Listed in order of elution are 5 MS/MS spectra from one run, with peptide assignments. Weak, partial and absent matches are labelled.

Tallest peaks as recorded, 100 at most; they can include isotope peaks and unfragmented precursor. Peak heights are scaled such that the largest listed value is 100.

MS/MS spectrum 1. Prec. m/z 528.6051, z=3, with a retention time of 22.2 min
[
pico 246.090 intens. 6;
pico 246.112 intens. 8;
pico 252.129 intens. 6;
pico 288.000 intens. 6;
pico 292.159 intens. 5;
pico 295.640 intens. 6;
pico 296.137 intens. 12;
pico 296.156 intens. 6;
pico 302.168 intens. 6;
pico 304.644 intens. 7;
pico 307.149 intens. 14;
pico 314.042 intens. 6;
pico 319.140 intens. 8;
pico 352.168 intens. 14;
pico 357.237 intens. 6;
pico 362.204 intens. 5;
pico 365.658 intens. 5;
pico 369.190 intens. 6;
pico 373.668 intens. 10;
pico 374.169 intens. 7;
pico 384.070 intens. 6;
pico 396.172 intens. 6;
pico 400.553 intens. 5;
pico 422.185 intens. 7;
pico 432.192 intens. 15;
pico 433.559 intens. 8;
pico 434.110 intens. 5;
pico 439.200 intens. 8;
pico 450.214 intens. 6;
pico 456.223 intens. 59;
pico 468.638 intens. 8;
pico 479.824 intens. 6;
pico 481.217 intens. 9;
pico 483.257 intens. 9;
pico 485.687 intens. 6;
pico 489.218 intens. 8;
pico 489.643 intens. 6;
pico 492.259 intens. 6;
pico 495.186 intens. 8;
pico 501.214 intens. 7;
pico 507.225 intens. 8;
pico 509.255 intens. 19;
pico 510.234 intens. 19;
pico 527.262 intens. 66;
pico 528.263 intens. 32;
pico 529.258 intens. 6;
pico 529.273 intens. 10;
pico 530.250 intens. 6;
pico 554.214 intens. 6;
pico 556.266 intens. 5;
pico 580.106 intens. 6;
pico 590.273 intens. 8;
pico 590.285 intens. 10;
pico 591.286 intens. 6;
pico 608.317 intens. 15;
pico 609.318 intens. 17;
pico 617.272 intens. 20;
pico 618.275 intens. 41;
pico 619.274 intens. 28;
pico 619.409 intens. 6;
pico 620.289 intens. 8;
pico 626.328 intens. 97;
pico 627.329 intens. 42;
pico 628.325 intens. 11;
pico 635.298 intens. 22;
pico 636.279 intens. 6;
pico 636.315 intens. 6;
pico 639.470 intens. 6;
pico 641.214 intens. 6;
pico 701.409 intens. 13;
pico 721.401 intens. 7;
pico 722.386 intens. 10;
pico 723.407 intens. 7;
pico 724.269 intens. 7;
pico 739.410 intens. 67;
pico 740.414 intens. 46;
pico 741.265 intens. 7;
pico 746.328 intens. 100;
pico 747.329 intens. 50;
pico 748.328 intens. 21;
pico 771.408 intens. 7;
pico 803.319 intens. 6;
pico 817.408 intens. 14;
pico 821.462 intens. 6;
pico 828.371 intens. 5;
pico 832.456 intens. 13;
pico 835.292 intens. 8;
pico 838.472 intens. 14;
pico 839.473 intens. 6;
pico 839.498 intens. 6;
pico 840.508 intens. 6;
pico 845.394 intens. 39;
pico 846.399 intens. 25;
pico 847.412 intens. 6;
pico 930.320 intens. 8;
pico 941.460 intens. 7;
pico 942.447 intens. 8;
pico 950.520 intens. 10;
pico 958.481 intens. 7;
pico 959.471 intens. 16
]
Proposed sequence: unassigned

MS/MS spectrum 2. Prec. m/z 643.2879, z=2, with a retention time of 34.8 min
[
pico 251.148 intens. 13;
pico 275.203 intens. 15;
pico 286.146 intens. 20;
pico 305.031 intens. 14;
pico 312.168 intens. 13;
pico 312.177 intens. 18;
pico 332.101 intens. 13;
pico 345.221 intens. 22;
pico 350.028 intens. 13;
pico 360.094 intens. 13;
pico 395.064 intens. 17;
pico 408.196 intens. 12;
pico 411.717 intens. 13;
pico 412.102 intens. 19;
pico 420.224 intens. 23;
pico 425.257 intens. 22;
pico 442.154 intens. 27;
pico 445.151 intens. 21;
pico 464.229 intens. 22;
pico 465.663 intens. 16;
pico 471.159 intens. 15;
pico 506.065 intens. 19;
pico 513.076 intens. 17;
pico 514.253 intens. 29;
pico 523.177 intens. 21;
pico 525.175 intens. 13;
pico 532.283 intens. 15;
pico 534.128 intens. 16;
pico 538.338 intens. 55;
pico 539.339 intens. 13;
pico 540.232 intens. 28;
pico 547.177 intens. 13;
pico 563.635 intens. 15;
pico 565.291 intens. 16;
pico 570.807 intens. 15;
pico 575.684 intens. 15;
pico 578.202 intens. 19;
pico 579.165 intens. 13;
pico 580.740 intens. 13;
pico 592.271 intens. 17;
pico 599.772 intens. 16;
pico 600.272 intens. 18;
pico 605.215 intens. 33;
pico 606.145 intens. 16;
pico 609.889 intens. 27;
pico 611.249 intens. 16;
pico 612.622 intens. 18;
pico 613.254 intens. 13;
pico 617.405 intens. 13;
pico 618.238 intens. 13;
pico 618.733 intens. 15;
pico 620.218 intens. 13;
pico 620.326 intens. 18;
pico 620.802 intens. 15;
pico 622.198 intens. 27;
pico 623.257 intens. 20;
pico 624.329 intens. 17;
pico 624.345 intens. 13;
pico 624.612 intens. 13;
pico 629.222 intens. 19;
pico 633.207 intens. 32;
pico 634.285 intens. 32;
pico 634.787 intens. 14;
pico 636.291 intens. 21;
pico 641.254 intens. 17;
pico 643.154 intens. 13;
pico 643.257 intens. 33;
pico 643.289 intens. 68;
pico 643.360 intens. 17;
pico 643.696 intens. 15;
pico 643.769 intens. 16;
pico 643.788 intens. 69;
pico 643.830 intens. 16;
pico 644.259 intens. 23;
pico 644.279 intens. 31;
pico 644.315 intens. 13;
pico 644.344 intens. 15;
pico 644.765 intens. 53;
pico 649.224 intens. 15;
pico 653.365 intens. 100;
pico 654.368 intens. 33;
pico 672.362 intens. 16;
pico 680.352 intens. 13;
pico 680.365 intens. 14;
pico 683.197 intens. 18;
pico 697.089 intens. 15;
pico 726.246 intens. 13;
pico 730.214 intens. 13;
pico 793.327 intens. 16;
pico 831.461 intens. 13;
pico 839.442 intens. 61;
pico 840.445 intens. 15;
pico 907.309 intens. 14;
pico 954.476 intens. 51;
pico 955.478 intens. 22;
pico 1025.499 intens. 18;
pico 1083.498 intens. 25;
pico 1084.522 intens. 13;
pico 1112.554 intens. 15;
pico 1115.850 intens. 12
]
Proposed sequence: SDEDWDIIHR (confidence 99%)
Peaks accounted for: 312.177 -> y2, 332.101 -> b3, 420.224 -> y6^2+, 425.257 -> y3, 538.338 -> y4, 539.339 -> y4 isotope, 599.772 -> y9^2+, 600.272 -> y9^2+ isotope, 605.215 -> a5, 633.207 -> b5, 634.285 -> p-18^2+, 634.787 -> p-18^2+ isotope, 643.289 -> p^2+, 653.365 -> y5, 654.368 -> y5 isotope, 839.442 -> y6, 840.445 -> y6 isotope, 954.476 -> y7, 955.478 -> y7 isotope

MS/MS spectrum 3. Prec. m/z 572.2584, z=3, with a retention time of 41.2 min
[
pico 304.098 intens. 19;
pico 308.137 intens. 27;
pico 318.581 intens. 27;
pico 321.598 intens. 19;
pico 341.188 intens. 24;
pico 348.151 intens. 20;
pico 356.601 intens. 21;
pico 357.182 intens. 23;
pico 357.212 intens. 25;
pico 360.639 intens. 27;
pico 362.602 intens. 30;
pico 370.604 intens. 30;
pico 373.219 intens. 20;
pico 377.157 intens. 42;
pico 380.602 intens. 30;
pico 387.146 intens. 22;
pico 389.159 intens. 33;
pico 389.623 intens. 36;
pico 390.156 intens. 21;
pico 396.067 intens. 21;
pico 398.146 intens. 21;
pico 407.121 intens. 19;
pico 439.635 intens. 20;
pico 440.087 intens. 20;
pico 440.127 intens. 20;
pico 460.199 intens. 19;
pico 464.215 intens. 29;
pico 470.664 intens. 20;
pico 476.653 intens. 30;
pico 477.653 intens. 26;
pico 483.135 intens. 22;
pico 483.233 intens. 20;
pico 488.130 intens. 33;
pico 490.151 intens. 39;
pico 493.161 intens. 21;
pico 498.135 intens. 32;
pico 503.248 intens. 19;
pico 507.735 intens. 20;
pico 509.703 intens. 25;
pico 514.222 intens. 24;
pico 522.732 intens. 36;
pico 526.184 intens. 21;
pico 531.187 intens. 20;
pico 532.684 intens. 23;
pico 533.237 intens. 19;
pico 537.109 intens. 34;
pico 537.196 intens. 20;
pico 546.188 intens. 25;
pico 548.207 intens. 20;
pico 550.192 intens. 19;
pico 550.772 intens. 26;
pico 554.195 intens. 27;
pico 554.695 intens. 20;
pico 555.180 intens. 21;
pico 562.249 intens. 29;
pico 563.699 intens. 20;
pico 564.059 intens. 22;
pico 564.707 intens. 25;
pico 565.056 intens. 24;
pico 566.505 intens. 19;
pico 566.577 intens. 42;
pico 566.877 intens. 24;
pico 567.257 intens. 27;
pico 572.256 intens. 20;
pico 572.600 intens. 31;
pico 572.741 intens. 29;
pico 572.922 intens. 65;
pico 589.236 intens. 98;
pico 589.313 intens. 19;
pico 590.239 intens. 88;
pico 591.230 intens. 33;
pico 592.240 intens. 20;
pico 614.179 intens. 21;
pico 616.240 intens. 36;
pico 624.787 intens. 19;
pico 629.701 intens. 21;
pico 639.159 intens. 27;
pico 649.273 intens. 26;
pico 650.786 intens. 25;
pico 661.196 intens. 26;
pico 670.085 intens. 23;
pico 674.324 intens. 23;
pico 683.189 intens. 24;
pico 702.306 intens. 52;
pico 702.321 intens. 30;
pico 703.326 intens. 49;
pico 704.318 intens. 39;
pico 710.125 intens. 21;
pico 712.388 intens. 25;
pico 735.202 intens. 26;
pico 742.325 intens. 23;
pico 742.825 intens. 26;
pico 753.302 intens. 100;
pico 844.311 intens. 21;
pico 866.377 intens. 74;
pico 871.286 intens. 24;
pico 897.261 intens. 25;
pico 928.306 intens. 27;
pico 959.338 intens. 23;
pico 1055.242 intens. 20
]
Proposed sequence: QMFAE[Dehydrated]LFLHC[Carbamidomethyl]DHGK (confidence 35%); alternatively something unlisted (confidence 65%)
Peaks accounted for: 341.188 -> y3, 377.157 -> y6^2+, 389.159 -> b3-18, 460.199 -> b4-18, 566.577 -> p-17^3+, 572.256 -> p^3+, 589.236 -> b5, 616.240 -> y5, 674.324 -> a6, 702.321 -> b6, 753.302 -> y6, 866.377 -> y7

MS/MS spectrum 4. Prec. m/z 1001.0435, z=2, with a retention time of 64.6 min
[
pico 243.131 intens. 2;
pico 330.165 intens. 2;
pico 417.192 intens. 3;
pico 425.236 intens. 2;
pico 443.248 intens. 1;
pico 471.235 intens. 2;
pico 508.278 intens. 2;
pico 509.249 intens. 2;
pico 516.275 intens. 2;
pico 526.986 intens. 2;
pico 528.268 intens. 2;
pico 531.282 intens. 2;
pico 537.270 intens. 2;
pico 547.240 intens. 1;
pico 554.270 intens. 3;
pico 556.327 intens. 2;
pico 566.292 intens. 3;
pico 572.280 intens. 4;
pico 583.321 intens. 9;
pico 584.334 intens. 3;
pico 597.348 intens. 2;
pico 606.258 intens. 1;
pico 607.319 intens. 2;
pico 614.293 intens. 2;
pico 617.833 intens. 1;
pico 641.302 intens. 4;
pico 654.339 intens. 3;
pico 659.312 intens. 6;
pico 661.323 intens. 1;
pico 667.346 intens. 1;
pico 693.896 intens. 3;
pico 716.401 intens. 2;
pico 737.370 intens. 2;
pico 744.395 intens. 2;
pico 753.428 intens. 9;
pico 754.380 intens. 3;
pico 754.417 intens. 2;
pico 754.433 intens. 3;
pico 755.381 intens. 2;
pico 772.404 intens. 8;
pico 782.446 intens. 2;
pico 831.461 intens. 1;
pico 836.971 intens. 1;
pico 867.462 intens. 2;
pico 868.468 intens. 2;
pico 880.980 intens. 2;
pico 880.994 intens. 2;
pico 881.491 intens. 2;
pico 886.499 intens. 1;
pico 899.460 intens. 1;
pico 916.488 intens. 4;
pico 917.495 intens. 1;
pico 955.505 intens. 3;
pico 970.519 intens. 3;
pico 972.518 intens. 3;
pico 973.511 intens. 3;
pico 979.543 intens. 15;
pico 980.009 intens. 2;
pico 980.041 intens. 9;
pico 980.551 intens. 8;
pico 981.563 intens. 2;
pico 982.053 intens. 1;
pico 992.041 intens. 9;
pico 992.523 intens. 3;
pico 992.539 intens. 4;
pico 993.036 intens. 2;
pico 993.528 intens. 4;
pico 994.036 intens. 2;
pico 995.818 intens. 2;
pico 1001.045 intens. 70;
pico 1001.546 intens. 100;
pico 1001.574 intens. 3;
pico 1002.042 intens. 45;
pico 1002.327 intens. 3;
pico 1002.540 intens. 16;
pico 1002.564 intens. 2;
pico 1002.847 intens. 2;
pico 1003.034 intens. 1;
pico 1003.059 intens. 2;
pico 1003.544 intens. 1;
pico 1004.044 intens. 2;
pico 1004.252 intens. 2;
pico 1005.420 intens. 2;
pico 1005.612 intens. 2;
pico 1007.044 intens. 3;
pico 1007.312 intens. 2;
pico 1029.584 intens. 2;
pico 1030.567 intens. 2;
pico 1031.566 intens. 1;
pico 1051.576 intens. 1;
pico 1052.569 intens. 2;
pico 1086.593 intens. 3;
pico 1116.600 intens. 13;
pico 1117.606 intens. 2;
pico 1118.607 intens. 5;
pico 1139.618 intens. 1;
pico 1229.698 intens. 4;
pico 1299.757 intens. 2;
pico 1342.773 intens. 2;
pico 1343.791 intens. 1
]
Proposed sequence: ELSELSLLSLYGIHK[Carbamyl]QK (confidence 85%); alternatively something unlisted (confidence 15%)
Peaks accounted for: 243.131 -> b2, 330.165 -> b3, 417.192 -> internal SELS, 443.248 -> internal LSEL, 471.235 -> internal YGIH, 554.270 -> b5-18, 566.292 -> y4-17, 572.280 -> b5, 583.321 -> y4, 641.302 -> b6-18, 659.312 -> b6, 753.428 -> y6, 754.380 -> b7-18, 754.433 -> y6 isotope, 755.381 -> b7-18 isotope, 772.404 -> b7, 867.462 -> b8-18, 868.468 -> b8-18 isotope, 899.460 -> y7-17, 916.488 -> y7, 917.495 -> y7 isotope, 972.518 -> b9, 992.041 -> p-18^2+, 992.523 -> p-17^2+, 992.539 -> p-18^2+ isotope, 993.036 -> p-18^2+ 2nd isotope, 1001.045 -> p^2+, 1001.546 -> p^2+ isotope, 1002.042 -> p^2+ 2nd isotope, 1002.540 -> p^2+ 3rd isotope, 1029.584 -> y8, 1116.600 -> y9, 1117.606 -> y9 isotope, 1229.698 -> y10, 1342.773 -> y11

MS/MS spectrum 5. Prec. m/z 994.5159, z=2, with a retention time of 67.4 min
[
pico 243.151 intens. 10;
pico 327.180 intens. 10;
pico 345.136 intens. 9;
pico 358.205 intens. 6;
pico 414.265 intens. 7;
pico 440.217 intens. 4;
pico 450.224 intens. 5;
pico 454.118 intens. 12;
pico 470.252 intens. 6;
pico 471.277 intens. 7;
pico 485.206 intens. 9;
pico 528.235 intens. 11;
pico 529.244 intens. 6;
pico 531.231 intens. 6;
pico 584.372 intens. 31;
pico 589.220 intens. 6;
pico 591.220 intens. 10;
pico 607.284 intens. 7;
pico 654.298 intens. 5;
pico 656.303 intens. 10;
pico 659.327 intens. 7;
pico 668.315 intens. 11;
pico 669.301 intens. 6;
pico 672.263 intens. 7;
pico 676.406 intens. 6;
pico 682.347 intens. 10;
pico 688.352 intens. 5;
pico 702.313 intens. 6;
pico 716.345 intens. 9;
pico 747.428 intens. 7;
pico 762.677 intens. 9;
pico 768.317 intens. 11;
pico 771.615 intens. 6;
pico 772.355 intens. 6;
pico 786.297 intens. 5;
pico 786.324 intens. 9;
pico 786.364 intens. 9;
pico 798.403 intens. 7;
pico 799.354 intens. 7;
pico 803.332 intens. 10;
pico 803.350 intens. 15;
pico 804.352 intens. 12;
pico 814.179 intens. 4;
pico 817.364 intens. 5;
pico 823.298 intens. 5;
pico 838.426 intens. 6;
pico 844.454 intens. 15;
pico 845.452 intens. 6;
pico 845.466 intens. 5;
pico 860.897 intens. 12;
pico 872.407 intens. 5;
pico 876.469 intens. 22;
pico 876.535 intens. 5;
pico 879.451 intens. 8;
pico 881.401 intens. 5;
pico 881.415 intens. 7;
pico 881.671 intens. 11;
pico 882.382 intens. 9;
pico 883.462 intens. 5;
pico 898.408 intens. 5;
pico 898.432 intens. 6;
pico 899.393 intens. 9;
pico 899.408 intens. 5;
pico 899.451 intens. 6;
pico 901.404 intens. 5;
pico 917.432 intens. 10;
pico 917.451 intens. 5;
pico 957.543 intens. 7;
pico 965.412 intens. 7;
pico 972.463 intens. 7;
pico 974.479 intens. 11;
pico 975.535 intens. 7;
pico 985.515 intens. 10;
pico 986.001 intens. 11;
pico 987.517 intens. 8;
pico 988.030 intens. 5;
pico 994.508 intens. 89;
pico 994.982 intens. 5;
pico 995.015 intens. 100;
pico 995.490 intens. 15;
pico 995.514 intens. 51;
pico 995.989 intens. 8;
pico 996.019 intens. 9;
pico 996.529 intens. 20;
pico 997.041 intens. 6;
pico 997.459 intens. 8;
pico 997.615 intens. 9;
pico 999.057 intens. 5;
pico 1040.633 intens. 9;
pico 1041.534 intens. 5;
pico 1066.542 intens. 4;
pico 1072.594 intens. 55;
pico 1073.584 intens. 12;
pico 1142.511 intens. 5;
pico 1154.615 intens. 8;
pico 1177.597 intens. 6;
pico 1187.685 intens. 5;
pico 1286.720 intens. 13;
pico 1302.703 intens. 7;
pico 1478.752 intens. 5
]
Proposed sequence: VMIDNETLPVEYLGGKPL (confidence 90%)
Peaks accounted for: 345.136 -> internal NET, 414.265 -> y4, 471.277 -> y5, 584.372 -> y6, 659.327 -> internal PVEYLG, 702.313 -> b6, 747.428 -> y7, 786.324 -> b7-17, 803.350 -> b7, 804.352 -> b7 isotope, 876.469 -> y8, 879.451 -> y16^2+, 898.432 -> b8-18, 899.408 -> b8-17, 957.543 -> y9-18, 975.535 -> y9, 985.515 -> p-18^2+, 986.001 -> p-17^2+, 994.508 -> p^2+, 995.015 -> p^2+ isotope, 995.514 -> p^2+ 2nd isotope, 996.019 -> p^2+ 3rd isotope, 1072.594 -> y10, 1286.720 -> y12

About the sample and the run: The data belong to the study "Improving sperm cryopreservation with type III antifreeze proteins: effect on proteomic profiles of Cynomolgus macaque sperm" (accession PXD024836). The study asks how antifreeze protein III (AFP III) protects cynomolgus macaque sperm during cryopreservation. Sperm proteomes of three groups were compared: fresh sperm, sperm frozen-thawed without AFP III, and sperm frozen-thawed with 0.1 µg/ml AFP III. The sample: organism: Macaca fascicularis; material: sperm. The sample was digested using trypsin. MS used: timsTOF Pro.